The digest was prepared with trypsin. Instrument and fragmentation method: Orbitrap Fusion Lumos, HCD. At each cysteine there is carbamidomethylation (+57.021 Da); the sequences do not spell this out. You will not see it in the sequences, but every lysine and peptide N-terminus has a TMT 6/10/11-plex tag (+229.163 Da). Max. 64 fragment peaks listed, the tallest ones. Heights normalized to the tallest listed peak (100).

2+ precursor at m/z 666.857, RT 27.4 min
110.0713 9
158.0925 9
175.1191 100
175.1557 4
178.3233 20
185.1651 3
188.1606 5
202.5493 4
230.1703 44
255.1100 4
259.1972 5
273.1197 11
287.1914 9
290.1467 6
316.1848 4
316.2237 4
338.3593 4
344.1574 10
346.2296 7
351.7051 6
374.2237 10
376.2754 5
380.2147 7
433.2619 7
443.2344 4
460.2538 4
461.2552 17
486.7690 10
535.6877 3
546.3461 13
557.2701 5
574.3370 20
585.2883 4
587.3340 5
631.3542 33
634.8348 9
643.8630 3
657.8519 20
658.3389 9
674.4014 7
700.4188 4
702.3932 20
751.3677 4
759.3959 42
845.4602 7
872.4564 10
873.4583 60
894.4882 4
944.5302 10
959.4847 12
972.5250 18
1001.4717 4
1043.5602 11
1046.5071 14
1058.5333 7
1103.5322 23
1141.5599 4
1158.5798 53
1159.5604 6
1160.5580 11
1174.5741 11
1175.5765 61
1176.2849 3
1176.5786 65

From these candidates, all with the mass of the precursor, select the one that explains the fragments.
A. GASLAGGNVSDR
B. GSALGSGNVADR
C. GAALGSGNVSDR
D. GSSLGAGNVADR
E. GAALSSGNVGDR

Answer: D
Compare the matched b and y ions: 6 for A, 12 for B, 6 for C, 16 for D and 6 for E.

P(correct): 99%
Matched peaks: y1-NH3 = 158.0925 | y1 = 175.1191 | intact tag = 230.1703 | a1 = 259.1972 | y2-NH3 = 273.1197 | b1 = 287.1914 | y2 = 290.1467 | y3-NH3 = 344.1574 | a2 = 346.2296 | b2 = 374.2237 | a3 = 433.2619 | y4 = 460.2538 | b3 = 461.2552 | a4 = 546.3461 | y5-NH3 = 557.2701 | b4 = 574.3370 | b5 = 631.3542 | precursor-H2O^2 = 657.8519 | precursor-NH3^2 = 658.3389 | a6 = 674.4014 | b6 = 702.3932 | a8 = 845.4602 | y9 = 872.4564 | b8 = 873.4583 | a9 = 944.5302 | y10 = 959.4847 | b9 = 972.5250 | b10 = 1043.5602 | y11 = 1046.5071 | b11-NH3 = 1141.5599 | b11 = 1158.5798